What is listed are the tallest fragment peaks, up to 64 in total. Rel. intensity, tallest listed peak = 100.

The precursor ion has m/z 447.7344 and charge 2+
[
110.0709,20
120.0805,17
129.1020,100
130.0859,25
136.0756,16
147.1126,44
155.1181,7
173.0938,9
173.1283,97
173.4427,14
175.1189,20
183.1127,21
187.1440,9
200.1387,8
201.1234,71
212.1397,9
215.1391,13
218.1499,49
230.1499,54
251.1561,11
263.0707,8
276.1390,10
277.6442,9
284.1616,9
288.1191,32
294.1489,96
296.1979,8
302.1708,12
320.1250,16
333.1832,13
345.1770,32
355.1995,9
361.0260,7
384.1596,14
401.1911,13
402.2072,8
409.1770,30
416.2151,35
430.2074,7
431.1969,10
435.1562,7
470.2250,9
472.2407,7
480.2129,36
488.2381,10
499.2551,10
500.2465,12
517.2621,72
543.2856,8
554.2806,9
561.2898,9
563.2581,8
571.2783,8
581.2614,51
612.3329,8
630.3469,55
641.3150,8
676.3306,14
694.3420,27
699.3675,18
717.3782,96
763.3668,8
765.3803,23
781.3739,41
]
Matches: {"ISLTADM(ox)K": 0.99}
Molecular formula: C37H67N9O14S
Theoretical neutral mass: 893.4528 Da
Precursor mass error: +1.6 ppm
Share of listed intensity explained: 70%
From protein: 8-amino-7-oxononanoate synthase (bioF, D5RDM5)
Measured neutral mass: 893.454 Da
Order not shown by the fragments: none
What each peak is: [(129.1020, "y1-H2O"), (130.0859, "y1-NH3"), (147.1126, "y1"), (173.1283, "a2"), (183.1127, "b2-H2O"), (201.1234, "b2"), (230.1499, "y2-CH4SO"), (276.1390, "y2-H2O"), (284.1616, "internal SLT-H2O"), (288.1191, "internal TAD"), (294.1489, "y2"), (296.1979, "b3-H2O"), (302.1708, "internal SLT"), (345.1770, "y3-CH4SO"), (409.1770, "y3"), (416.2151, "y4-CH4SO"), (435.1562, "internal TADM(ox)"), (480.2129, "y4"), (517.2621, "y5-CH4SO"), (563.2581, "y5-H2O"), (581.2614, "y5"), (630.3469, "y6-CH4SO"), (676.3306, "y6-H2O"), (694.3420, "y6"), (717.3782, "y7-CH4SO"), (763.3668, "y7-H2O"), (781.3739, "y7")]

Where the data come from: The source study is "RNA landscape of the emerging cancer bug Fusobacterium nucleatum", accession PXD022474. The analysed material came from Fusobacterium nucleatum subsp. nucleatum ATCC 23726. Proteins alkylated, acetone precipitated and trypsin digested; peptides desalted and analysed by nano LC-MS/MS on an Orbitrap Fusion with PicoView ion source. Conditions of this sample: strain: ATCC 23726. Digestion: trypsin. Note that the data were acquired on Orbitrap Fusion with HCD fragmentation.